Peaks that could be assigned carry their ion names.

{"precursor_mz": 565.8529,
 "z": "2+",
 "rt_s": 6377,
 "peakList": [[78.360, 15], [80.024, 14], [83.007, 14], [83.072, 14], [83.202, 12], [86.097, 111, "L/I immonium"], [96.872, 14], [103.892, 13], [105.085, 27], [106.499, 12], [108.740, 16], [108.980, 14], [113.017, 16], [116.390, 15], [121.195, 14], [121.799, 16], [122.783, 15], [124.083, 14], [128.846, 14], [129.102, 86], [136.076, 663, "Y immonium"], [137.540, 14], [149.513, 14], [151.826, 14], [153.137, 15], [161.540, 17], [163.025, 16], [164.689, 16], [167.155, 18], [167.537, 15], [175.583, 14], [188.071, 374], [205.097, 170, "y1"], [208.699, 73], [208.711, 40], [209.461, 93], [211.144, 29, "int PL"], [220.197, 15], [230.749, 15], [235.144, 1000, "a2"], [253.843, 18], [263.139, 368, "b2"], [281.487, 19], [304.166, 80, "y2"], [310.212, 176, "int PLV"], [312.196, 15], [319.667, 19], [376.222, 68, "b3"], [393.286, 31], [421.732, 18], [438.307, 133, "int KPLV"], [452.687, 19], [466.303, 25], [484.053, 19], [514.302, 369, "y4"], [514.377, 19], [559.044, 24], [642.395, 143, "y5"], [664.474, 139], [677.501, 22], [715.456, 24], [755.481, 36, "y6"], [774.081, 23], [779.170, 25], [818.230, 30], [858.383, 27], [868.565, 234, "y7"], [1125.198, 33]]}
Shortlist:
#1 YVIIKPLVW [confident, 99%]
Modifications: none
Chemical formula: C59H91N11O11
Error: +1.1 ppm
Backbone bonds with an ion: 6 of 8
Protein: Serum amyloid P-component (APCS, P02743)
Protein positions: 214-222
Order not fixed by the main ion series: Y1-V2, P6-L7

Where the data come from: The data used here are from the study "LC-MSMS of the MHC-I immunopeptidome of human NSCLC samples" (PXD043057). organism=Homo sapiens. The sample: material: lung tumor tissue; clinical group: non-small cell lung carcinoma; extract: MHC class I immunoprecipitation (W6/32), eluted peptides. Undigested sample; no protease applied. The instrument in this experiment was orbitrap.